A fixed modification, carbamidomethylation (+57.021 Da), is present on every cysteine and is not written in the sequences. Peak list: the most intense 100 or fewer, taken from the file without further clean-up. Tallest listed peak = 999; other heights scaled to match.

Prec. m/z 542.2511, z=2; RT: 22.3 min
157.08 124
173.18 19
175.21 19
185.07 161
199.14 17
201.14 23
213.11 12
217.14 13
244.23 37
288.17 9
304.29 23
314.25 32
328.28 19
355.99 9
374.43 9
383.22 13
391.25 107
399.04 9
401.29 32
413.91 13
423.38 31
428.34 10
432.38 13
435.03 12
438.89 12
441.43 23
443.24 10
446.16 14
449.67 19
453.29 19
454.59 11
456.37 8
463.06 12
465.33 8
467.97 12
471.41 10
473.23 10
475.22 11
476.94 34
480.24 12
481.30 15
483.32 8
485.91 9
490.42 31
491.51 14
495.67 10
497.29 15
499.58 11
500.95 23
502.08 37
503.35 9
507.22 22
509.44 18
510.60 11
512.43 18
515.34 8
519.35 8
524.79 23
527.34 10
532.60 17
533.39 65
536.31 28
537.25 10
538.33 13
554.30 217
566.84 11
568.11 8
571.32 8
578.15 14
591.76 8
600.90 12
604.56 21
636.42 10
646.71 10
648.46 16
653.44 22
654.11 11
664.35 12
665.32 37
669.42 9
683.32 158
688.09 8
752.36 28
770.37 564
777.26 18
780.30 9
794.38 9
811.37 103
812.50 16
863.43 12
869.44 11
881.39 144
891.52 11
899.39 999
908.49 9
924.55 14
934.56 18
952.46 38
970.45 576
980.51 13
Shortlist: {"LAESEYSER": "high, 99%"}
Chemical formula: C45H70N12O19
Monoisotopic mass: 1082.4880 Da
Intensity explained: 71%
Precursor neutral mass: 1082.488 Da
Fragment annotation:
m/z 157.08: a(2) or y(1)-18
m/z 185.07: b(2)
m/z 304.29: y(2)
m/z 314.25: b(3)
m/z 391.25: y(3)
m/z 401.29: b(4)
m/z 533.39: prec-18(2+)
m/z 536.31: y(4)-18
m/z 554.30: y(4)
m/z 683.32: y(5)
m/z 770.37: y(6)
m/z 881.39: y(7)-18 or a(8)
m/z 899.39: y(7)
m/z 952.46: y(8)-18
m/z 970.45: y(8)

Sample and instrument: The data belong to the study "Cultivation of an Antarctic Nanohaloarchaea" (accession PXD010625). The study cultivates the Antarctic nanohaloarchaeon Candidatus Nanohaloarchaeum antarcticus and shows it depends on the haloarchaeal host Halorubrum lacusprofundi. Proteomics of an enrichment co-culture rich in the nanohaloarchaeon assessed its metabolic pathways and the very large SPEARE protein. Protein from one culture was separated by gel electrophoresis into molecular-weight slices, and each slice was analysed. Digested with trypsin. The data come from Orbitrap Fusion Lumos. Fragment masses are of low resolution, good to about 0.5 m/z.